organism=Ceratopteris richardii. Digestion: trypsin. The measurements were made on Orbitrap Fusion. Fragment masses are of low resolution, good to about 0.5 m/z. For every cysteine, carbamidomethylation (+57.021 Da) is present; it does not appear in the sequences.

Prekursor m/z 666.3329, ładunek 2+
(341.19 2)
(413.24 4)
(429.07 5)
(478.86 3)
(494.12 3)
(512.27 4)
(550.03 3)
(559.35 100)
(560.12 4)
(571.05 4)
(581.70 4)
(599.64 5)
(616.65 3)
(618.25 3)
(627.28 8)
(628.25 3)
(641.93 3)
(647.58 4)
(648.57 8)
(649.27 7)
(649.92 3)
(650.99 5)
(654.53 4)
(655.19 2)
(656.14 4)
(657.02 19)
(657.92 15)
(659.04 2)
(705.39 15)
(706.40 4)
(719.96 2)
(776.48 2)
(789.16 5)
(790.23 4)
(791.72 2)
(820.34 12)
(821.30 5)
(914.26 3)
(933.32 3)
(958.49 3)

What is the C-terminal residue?
R = arginine.

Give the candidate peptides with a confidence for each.
VDPSLDPSFAQR
Probability correct: 99%

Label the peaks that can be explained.
y10++ 559.35
p-H2O++ 657.02
y6 705.39
y7 820.34
b6 627.28
y7 isotope 821.30
b5 512.27
b5-H2O 494.12
b9 958.49
b6 isotope 628.25

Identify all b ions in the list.
b5, b6 and b9.